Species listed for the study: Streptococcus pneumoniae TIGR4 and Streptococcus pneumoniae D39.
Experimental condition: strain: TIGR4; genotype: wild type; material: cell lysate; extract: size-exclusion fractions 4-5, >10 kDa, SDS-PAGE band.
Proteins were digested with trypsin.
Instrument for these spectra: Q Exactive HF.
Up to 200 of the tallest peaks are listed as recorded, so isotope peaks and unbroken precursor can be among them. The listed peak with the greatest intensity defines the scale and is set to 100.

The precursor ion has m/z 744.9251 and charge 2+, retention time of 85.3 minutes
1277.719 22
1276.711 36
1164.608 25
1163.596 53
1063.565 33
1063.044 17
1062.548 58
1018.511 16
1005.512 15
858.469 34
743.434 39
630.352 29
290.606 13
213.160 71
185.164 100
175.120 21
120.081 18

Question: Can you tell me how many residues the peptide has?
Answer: It has 13 residues.

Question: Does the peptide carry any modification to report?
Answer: The answer is no.

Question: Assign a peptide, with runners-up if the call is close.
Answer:
#1 IVLTGFDIENIVR - 99%

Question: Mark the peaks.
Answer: Imm-F 120.081, y1 175.120, a2 185.164, b2 213.160, y5 630.352, y7 858.469, y9 1062.548, y10 1163.596, y10 iso1 1164.608, y11 1276.711, y11 iso1 1277.719

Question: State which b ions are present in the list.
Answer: b2.

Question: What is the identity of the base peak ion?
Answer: Peak m/z 185.164 -> a2: the first 2 residues (IV), charge 1+, minus CO.

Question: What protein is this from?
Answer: Ribonuclease J (rnjB, A0A4L1HL03, Streptococcus pneumoniae), residues 249 to 261 (shared; other genes: 2).

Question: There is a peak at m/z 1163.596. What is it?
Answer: Peak m/z 1163.596 -> y10: the last 10 residues (TGFDIENIVR), charge 1+.